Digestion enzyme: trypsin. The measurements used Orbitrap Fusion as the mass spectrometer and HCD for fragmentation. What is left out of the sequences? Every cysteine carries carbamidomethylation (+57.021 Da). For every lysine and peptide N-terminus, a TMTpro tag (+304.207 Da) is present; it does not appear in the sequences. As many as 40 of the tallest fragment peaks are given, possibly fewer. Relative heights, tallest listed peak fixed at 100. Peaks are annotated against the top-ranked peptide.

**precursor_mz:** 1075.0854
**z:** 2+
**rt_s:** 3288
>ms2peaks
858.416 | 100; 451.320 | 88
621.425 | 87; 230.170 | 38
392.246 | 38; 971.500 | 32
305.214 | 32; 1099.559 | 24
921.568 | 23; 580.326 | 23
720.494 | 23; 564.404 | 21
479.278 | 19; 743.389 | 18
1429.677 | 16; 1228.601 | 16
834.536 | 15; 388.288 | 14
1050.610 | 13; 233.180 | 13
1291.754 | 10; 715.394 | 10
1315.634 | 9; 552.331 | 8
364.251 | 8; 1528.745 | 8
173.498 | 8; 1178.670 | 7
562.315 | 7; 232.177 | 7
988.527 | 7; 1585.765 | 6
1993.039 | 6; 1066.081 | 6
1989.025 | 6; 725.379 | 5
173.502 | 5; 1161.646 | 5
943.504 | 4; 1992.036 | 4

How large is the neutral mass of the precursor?
Take the m/z, subtract 1.00728, multiply what remains by 2, and you get 2148.156 Da.

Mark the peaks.
305.21: tag ion
364.25: a1
392.25: b1
451.32: y1
479.28: b2
552.33: a3
562.32: b3-H2O
564.40: y2
580.33: b3
621.43: y3
715.39: a4
720.49: y4
725.38: b4-H2O
743.39: b4
834.54: y5
858.42: b5
921.57: y6
943.50: a6
971.50: b6
1050.61: y7
1066.08: precursor-H2O²⁺
1099.56: b7
1161.65: y8-NH3
1178.67: y8
1228.60: b8
1291.75: y9
1315.63: b9
1429.68: b10
1528.75: b11
1585.77: b12

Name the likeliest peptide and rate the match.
{"SSTYDLQESNVGLK": 0.99}

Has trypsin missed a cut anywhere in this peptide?
Missed sites: 0.